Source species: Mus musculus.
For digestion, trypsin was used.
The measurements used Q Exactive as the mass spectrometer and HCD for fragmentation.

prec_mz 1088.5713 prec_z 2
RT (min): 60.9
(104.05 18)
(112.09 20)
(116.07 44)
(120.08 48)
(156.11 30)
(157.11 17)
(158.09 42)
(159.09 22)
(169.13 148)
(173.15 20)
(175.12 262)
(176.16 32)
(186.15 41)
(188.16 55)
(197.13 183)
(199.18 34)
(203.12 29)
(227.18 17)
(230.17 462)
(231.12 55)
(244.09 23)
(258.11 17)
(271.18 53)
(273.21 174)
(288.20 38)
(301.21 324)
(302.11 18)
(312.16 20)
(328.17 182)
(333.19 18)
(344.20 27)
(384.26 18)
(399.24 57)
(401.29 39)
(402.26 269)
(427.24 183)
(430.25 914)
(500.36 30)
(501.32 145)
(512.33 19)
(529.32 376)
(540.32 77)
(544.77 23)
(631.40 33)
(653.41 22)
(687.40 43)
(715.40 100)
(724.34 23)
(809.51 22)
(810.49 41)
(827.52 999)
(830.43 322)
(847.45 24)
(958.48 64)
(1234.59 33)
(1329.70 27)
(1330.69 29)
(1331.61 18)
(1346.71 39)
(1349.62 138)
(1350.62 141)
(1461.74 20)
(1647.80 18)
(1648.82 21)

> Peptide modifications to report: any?
Yes. The peptide carries the following: a TMT 6/10/11-plex tag on the N-terminus.

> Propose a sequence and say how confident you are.
(tmt)-AEVWDQEFDPVMVILR (99%)

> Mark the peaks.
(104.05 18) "Imm-M"
(112.09 20) "Imm-R-NH3"
(116.07 44) "unassigned"
(120.08 48) "Imm-F"
(156.11 30) "unassigned"
(157.11 17) "y1-H2O"
(158.09 42) "y1-NH3"
(159.09 22) "Imm-W"
(169.13 148) "internal PV-CO"
(173.15 20) "unassigned"
(175.12 262) "y1"
(176.16 32) "unassigned"
(186.15 41) "unassigned"
(188.16 55) "unassigned"
(197.13 183) "internal PV"
(199.18 34) "internal IL-CO"
(203.12 29) "internal VM-CO"
(227.18 17) "internal IL"
(230.17 462) "cleaved tag"
(231.12 55) "internal VM"
(244.09 23) "internal DQ"
(258.11 17) "internal QE"
(271.18 53) "y2-NH3"
(273.21 174) "a1"
(288.20 38) "y2"
(301.21 324) "b1"
(302.11 18) "internal WD"
(312.16 20) "internal DPV"
(328.17 182) "internal PVM"
(333.19 18) "unassigned"
(344.20 27) "internal MVI"
(384.26 18) "y3-NH3"
(399.24 57) "unassigned"
(401.29 39) "y3"
(402.26 269) "a2"
(427.24 183) "internal PVMV"
(430.25 914) "b2"
(500.36 30) "y4"
(501.32 145) "a3"
(512.33 19) "unassigned"
(529.32 376) "b3"
(540.32 77) "internal PVMVI"
(544.77 23) "unassigned"
(631.40 33) "y5"
(653.41 22) "internal PVMVIL"
(687.40 43) "a4"
(715.40 100) "b4"
(724.34 23) "unassigned"
(809.51 22) "unassigned"
(810.49 41) "y7-NH3"
(827.52 999) "y7"
(830.43 322) "b5"
(847.45 24) "unassigned"
(958.48 64) "b6"
(1234.59 33) "b8"
(1329.70 27) "y11-NH3"
(1330.69 29) "y11-NH3 iso1"
(1331.61 18) "b9-H2O"
(1346.71 39) "y11"
(1349.62 138) "b9"
(1350.62 141) "b9 iso1"
(1461.74 20) "y12"
(1647.80 18) "unassigned"
(1648.82 21) "unassigned"

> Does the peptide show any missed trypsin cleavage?
It has none.

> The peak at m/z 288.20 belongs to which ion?
Identity of m/z 288.20: y2 - the last 2 residues (LR), charge 1+.

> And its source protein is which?
E3 ubiquitin-protein ligase UBR3 (Ubr3, Q5U430), residues 856 to 871.